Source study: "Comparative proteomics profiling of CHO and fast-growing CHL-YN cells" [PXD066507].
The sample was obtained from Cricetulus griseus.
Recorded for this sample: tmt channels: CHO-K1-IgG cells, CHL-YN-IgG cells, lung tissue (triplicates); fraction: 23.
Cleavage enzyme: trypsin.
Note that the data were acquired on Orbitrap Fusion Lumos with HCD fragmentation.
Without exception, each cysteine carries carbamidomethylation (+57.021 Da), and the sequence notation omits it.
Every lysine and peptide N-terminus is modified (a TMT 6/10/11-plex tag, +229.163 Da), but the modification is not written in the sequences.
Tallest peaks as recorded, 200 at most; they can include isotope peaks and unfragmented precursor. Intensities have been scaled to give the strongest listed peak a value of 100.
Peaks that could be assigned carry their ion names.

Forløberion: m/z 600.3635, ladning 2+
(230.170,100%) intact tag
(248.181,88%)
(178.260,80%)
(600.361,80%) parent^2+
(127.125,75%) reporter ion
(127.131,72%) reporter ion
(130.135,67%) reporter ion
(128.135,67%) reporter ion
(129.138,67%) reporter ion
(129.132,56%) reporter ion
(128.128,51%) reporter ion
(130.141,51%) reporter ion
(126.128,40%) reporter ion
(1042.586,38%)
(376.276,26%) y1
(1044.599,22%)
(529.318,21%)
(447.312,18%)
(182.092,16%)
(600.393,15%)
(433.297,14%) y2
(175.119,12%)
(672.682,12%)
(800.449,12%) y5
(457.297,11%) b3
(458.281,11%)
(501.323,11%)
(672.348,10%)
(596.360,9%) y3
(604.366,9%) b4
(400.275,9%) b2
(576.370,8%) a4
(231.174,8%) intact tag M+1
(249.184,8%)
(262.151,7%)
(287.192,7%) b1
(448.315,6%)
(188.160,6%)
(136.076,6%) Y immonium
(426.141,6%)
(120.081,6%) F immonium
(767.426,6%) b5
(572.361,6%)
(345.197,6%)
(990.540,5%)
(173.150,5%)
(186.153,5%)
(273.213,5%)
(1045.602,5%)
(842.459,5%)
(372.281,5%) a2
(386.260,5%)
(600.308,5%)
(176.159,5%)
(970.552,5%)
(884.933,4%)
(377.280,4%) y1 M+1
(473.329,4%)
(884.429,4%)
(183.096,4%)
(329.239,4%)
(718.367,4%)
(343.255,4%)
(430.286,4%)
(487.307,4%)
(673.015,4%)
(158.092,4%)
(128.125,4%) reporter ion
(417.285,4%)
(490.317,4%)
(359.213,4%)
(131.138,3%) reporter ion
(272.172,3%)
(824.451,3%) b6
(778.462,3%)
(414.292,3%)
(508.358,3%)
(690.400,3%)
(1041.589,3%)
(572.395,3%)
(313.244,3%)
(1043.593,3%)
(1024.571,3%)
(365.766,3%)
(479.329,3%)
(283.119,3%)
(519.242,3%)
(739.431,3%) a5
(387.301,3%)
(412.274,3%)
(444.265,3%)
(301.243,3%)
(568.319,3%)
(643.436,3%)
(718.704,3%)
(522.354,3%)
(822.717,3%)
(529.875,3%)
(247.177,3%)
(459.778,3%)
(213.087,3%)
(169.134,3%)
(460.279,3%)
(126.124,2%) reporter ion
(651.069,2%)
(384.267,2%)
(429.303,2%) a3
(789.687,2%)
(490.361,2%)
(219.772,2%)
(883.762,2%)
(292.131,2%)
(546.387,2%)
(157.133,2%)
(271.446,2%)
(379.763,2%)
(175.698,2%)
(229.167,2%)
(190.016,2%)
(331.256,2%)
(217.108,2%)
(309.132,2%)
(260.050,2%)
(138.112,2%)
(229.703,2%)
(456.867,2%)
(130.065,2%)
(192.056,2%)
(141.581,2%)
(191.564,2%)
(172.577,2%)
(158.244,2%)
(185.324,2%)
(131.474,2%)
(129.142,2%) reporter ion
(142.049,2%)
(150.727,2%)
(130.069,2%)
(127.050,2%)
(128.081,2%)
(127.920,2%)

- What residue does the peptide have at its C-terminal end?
  Residue: lysine (K).

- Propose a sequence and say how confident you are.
  - GLGFYGK (confidence 98%)